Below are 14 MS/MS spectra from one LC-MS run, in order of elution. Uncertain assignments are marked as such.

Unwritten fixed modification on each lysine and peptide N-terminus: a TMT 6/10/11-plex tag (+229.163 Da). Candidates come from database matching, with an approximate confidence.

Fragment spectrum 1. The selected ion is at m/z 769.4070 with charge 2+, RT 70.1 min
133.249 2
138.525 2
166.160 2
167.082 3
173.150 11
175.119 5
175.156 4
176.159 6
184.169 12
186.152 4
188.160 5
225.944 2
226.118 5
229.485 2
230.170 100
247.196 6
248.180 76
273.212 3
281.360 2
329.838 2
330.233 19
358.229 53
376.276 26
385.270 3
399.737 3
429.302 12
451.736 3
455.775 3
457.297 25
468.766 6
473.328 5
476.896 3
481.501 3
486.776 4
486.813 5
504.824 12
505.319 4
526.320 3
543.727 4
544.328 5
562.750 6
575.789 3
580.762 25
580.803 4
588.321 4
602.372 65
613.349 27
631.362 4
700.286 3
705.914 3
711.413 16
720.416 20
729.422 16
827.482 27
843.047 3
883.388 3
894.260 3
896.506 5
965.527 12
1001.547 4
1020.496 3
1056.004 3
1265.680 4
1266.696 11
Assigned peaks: whole tag (230.17); y3 (602.37); b1 (358.23); b4-H3PO4 (613.35); y5 (827.48); y1 (376.28); b2 (457.30); prec-H3PO4++ (720.42); a1 (330.23); a2 (429.30); b3 (544.33); y6-H3PO4 (896.51); y2 (505.32); b3-H2O (526.32)
ID: QVSS(ph)PQPEK (99%)
Share of listed intensity explained: 54%; Measured neutral mass: 1536.799 Da

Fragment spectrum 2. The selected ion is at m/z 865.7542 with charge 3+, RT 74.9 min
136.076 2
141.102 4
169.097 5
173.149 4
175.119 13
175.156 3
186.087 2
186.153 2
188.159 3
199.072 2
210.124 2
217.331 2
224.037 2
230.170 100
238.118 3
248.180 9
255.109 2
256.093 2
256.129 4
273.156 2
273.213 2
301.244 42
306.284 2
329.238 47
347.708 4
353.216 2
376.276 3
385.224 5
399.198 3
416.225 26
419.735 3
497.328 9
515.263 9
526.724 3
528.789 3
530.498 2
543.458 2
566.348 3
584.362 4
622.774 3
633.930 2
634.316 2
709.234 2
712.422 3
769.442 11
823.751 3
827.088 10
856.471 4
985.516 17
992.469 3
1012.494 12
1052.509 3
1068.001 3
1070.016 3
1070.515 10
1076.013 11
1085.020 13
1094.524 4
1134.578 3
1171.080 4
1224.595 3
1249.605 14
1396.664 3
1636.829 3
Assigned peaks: whole tag (230.17); b1 (329.24); a1 (301.24); y4 (416.23); b8 (985.52); y23-H3PO4++ (1085.02); y1 (175.12); y11-NH3 (1012.49); b6 (769.44); y11++ (515.26); b3 (497.33); int. PA (169.10); int. PAS (256.13); b4 (584.36); int. PA-CO (141.10); b7 (856.47); b5 (712.42); int. PAS-H2O (238.12); y4-NH3 (399.20); b4-H2O (566.35); int. QG (186.09)
ID: VPASQGSEVES(ph)SVGGGSAQRPGSR (50%); VPASQGSEVESS(ph)VGGGSAQRPGSR (35%)
Measured neutral mass: 2594.241 Da

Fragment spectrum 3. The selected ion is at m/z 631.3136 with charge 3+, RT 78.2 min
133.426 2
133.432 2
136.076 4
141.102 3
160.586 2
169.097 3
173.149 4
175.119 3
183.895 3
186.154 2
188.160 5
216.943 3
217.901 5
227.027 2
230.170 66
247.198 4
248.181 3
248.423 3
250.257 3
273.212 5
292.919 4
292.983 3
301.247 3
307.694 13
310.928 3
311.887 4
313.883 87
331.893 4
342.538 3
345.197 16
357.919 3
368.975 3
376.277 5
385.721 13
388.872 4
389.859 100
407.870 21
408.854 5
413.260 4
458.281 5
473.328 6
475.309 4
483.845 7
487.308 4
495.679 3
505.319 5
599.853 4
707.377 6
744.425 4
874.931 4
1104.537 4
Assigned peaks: whole tag (230.17); b1 (345.20); b5-H3PO4++ (385.72); b3++ (307.69); y4 (707.38); y1 (376.28); y2 (505.32); b2 (458.28); immonium Y (136.08); y2-H2O (487.31)
ID: DIRSS(ph)PGYSDEK (75%); DIRS(ph)SPGYSDEK (15%)
Measured neutral mass: 1890.919 Da

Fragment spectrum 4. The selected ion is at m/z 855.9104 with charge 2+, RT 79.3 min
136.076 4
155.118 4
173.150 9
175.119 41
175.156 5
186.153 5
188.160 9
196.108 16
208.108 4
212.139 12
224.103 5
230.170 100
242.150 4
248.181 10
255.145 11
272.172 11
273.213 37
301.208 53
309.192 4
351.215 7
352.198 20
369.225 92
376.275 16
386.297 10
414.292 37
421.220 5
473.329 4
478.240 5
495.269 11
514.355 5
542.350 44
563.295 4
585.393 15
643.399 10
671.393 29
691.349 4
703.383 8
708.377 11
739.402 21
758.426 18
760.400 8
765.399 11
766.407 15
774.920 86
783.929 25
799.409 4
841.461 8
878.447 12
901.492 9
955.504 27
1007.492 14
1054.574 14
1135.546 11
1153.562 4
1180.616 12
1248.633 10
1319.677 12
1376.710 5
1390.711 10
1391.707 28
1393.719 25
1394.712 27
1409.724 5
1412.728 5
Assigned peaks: whole tag (230.17); y3 (369.23); b1 (301.21); b3 (542.35); y1 (175.12); b2 (414.29); a1 (273.21); b4 (671.39); b7-CH4SO (955.50); y3-NH3 (352.20); b5 (758.43); b8-CH4SO (1054.57); y2 (272.17); y7-H3PO4 (708.38); y5-H3PO4 (495.27); y2-NH3 (255.15); a4 (643.40); a2 (386.30); b6-CH4SO (841.46); y3-H2O (351.22); a3 (514.36)
ID: ALQESM(ox)NVGS(ph)PPR (99%)
Share of listed intensity explained: 54%; Measured neutral mass: 1709.806 Da

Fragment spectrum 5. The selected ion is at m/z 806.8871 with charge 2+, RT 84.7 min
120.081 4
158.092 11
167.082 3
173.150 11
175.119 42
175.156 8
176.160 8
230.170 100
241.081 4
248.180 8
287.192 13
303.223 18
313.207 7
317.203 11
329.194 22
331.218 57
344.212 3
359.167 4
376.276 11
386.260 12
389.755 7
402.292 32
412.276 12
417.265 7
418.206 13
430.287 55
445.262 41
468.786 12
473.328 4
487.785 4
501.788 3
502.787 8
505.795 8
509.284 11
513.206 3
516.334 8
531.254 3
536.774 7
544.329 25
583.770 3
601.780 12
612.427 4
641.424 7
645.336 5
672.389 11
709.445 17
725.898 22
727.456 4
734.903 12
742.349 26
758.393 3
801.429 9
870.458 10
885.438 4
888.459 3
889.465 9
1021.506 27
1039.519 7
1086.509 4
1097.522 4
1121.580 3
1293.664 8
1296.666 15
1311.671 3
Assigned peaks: whole tag (230.17); b1 (331.22); b2 (430.29); y1 (175.12); a2 (402.29); y7-CH4SO (742.35); a1 (303.22); b5-H3PO4 (709.45); b2-H2O (412.28); y1-NH3 (158.09); y5-CH4SO (531.25)
ID: TVPLS(ph)PNSM(ox)ADR (45%); TVPLSPNS(ph)M(ox)ADR (45%)
Measured neutral mass: 1611.760 Da

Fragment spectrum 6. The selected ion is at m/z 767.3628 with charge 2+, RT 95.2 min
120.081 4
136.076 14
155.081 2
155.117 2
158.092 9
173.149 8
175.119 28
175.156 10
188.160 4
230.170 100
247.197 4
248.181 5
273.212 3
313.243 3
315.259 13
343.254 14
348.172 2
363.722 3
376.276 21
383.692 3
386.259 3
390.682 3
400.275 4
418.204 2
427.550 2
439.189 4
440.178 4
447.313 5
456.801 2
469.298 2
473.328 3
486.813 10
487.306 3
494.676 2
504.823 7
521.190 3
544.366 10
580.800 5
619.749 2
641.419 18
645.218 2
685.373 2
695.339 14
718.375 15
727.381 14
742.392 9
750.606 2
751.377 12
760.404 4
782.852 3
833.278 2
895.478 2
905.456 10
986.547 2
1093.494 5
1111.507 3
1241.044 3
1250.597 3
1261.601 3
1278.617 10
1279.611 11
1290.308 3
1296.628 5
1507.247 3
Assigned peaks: whole tag (230.17); y1 (175.12); prec-H3PO4++ (718.38); immonium Y (136.08); b1 (343.25); a1 (315.26); y6 (751.38); b7-H3PO4 (905.46); b6-H3PO4 (742.39); y1-NH3 (158.09); y10-H3PO4 (1093.49); b2 (400.28); b3 (487.31); b5-H3PO4 (685.37); b3-H2O (469.30); y3 (418.20)
ID: LGSS(ph)EGYLQDR (90%); LGS(ph)SEGYLQDR (10%)
Share of listed intensity explained: 50%; Measured neutral mass: 1532.711 Da

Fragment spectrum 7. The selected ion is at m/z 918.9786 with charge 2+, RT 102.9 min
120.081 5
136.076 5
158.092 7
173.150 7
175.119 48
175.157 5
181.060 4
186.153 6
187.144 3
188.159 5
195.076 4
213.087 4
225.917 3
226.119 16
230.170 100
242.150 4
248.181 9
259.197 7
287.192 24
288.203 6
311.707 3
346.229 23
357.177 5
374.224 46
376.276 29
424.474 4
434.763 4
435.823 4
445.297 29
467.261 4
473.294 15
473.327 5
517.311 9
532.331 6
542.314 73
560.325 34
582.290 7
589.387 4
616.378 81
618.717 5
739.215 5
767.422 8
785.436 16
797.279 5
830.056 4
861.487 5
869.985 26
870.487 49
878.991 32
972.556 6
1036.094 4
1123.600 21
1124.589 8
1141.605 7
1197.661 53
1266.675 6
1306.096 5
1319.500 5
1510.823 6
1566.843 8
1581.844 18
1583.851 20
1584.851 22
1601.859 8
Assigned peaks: whole tag (230.17); y5 (616.38); b4-H3PO4 (542.31); y10 (1197.66); prec-H3PO4++ 13C (870.49); y1 (175.12); b2 (374.22); a3 (445.30); prec-H3PO4++ (869.99); b1 (287.19); a2 (346.23); b9-H3PO4 (1123.60); int. PQ (226.12); b3 (473.29); y4 (517.31); b6-H3PO4 (767.42); int. PQLQD (582.29); a1 (259.20); y1-NH3 (158.09); y2 (288.20); y8 (972.56); y11-H3PO4 (1266.68); int. LQD (357.18); int. PQLQ (467.26); int. QL (242.15)
ID: GSVS(ph)PQLQDVQTLR (99%)
Share of listed intensity explained: 67%; Measured neutral mass: 1835.943 Da

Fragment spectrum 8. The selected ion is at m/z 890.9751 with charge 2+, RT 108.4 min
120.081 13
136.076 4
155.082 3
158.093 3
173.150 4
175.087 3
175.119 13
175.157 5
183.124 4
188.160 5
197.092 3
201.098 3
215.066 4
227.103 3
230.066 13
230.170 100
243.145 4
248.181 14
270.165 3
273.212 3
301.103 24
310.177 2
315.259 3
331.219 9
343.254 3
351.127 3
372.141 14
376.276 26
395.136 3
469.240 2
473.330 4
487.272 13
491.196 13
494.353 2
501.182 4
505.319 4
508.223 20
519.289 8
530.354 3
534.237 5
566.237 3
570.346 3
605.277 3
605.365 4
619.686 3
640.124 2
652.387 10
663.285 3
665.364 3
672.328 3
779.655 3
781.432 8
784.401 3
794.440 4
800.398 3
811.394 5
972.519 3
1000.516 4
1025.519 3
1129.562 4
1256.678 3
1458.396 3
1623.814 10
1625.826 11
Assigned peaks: whole tag (230.17); y1 (376.28); b4 (652.39); y9 (1129.56); a1 (315.26); b1 (343.25); y5 (800.40)
ID: LTAHANGSS(ph)SGIK (40%); LTAHANGSSS(ph)GIK (35%); LTAHANGS(ph)SSGIK (15%)
Measured neutral mass: 1779.936 Da

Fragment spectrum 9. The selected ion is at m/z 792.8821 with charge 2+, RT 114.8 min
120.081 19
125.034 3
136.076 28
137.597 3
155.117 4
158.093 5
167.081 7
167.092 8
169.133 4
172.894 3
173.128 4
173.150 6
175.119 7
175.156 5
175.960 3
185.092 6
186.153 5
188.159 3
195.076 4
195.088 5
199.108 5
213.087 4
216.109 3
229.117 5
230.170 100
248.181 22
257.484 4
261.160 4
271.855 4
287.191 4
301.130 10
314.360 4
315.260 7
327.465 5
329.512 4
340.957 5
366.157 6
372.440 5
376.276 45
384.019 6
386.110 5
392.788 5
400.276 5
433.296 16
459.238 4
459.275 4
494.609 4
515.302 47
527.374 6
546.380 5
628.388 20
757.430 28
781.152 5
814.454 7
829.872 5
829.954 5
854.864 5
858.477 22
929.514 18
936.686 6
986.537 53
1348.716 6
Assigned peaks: whole tag (230.17); b8 (986.54); b3 (515.30); immonium Y (136.08); b5 (757.43); b6 (858.48); b4 (628.39); b7 (929.51); b2 (400.28); b1 (287.19)
ID: GLDIETAGHYT(ph)V (55%); GLDIETAGHY(ph)TV (45%)
Measured neutral mass: 1583.750 Da

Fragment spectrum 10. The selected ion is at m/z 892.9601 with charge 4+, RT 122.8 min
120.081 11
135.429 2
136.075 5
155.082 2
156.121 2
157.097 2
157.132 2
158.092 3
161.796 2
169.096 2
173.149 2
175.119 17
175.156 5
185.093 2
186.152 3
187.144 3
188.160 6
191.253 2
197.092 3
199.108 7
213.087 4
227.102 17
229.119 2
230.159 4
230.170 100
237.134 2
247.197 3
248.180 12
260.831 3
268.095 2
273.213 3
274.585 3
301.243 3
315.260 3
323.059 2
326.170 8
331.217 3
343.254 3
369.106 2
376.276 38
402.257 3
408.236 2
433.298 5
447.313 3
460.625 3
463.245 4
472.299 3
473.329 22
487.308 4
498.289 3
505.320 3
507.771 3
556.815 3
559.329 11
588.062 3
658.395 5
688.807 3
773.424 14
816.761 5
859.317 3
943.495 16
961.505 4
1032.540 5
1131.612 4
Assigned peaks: whole tag (230.17); y1 (376.28); b7-H2O (943.50); b5 (773.42); b3 (559.33); int. VEP (326.17); b8 (1032.54); b4 (658.40); b7 (961.51); b9 (1131.61); y2-H2O (487.31); b1 (343.25); b2 (472.30); y2 (505.32); a1 (315.26)
ID: LESVDTSAVEPEVVAAES(ph)GSEPKDVEK (50%); LESVDTSAVEPEVVAAESGS(ph)EPKDVEK (35%)
Measured neutral mass: 3567.811 Da

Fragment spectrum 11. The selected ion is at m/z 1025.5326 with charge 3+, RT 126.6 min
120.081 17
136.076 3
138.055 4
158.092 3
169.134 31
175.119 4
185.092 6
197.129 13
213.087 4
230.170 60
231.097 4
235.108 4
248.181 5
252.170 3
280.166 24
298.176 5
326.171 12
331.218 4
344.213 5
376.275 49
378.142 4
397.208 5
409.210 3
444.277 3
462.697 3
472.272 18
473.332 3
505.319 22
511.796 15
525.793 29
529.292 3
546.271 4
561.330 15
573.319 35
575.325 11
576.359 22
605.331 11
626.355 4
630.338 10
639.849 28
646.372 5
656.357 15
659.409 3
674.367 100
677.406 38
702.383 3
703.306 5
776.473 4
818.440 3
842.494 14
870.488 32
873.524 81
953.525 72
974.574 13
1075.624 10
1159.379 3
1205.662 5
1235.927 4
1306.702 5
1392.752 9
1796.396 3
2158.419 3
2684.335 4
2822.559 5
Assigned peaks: whole tag (230.17); y1 (376.28); y10++ (870.49); y3-NH3++ (280.17); y3 (576.36); y2 (505.32); b4 (646.37); b1 (331.22); b6 (818.44); immonium Y (136.08)
ID: TVESATEAETSSLLKYYS(ph)AEK (30%); TVESATEAETSSLLKY(ph)YSAEK (15%); TVESATEAETSSLLKYY(ph)SAEK (10%); TVESATEAETSS(ph)LLKYYSAEK (10%)
Measured neutral mass: 3073.576 Da

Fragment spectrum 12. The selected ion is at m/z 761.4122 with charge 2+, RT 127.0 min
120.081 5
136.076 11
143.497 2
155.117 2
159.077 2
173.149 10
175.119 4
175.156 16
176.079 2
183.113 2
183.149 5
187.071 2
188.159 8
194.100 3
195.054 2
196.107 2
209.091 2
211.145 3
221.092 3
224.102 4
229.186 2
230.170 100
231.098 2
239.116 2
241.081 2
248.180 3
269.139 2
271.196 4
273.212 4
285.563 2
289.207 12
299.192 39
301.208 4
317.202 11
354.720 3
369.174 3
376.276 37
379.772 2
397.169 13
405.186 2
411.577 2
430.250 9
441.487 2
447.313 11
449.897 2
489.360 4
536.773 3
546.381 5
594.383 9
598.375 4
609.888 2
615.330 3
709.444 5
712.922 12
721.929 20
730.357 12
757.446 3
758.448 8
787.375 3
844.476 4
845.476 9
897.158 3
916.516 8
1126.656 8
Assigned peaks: whole tag (230.17); y1 (376.28); b1 (397.17); y2 (447.31); immonium Y (136.08); y3 (594.38); immonium F (120.08); y5 (844.48); y4 (757.45); a1 (369.17)
ID: S(ph)PLASYFAK (98%)
Share of listed intensity explained: 40%; Measured neutral mass: 1520.810 Da

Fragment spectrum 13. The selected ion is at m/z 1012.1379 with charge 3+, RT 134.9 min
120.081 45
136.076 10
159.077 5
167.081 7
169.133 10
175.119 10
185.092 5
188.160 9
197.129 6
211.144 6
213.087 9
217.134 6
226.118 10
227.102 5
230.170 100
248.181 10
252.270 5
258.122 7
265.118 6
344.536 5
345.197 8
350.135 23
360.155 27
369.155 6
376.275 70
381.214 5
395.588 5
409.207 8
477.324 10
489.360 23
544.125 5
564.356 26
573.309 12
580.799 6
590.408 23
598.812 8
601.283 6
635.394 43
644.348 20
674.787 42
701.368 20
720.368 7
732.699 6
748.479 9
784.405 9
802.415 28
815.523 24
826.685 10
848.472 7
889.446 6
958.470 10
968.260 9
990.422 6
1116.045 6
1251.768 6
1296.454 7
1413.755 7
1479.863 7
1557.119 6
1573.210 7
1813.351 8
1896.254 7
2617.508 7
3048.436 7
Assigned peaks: whole tag (230.17); y1 (376.28); immonium F (120.08); y4 (635.39); b6 (802.42); int. PFD (360.16); y3 (564.36); b4 (644.35); b5 (701.37); b3 (573.31); immonium Y (136.08); b8-H2O (958.47); y2 (477.32); y5 (748.48); b6-H2O (784.41); b1 (345.20); b7 (889.45)
ID: DVEAGTSSFTEYEDS(ph)PFDIASTK (35%); DVEAGTSS(ph)FTEYEDSPFDIASTK (35%); DVEAGTSSFTEY(ph)EDSPFDIASTK (15%); DVEAGTSSFT(ph)EYEDSPFDIASTK (10%)
Measured neutral mass: 3033.392 Da

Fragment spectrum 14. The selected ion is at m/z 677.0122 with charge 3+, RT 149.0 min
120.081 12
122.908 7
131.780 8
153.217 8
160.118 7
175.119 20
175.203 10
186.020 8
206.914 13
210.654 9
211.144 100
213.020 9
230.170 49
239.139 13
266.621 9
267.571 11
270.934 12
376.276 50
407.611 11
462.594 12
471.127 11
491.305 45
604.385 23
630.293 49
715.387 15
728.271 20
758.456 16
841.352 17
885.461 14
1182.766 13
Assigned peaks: y1 (376.28); b4-H3PO4 (630.29); whole tag (230.17); y2 (491.31); y3 (604.39); b4 (728.27); b5 (841.35); b7-H3PO4 (885.46)
ID: SES(ph)DLAAAIEELDK (65%); S(ph)ESDLAAAIEELDK (25%)
Measured neutral mass: 2028.015 Da

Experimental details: Source organism: Arabidopsis thaliana. The study asks how the thylakoid kinase STN7 affects leaf senescence in Arabidopsis. Thylakoid membrane proteomes and phosphoproteomes from wild type and stn7 mutant leaves across senescence were compared using 6-plex TMT labelling, with all conditions mixed in each run. Thylakoid membrane proteins digested, TMT 6-plex labelled, mid-pH RPLC fractionated (24 concatenated fractions, 12 combined for Fe3+-NTA IMAC phosphopeptide enrichment); nanoLC (100 cm C18, 240 min gradient) Q Exactive HCD data-dependent acquisition. Experimental condition: material: leaf thylakoid membrane; extract: phosphopeptides (Fe3+-NTA IMAC enrichment); fraction: 03. Proteolytic enzyme: trypsin. Spectrometer: Q Exactive.